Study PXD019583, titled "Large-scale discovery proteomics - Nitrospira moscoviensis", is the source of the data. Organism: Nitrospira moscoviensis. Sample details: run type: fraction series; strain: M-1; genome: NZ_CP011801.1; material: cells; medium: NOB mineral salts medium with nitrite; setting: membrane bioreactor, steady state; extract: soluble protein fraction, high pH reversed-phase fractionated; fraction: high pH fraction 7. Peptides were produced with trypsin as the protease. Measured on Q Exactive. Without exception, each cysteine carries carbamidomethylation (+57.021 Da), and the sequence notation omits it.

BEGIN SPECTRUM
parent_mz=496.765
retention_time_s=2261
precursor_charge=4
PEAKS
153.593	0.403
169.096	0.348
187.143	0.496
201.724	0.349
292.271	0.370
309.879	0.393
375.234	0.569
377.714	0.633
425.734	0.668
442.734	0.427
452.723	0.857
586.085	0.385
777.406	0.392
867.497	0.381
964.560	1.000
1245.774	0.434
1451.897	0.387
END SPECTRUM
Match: MEKPAPTQHPIHELLSR, 90%
Mods: none; Formula: C87H142N26O25S; Theoretical neutral mass: 1983.0360 Da; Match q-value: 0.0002; Organism: Nitrospira moscoviensis; Residues whose order the peaks leave open: M1-H9, H12-L14, L15-R17
Peak annotations:
y3+: 375.234
y6++: 377.714
y7+: 867.497
y8+: 964.560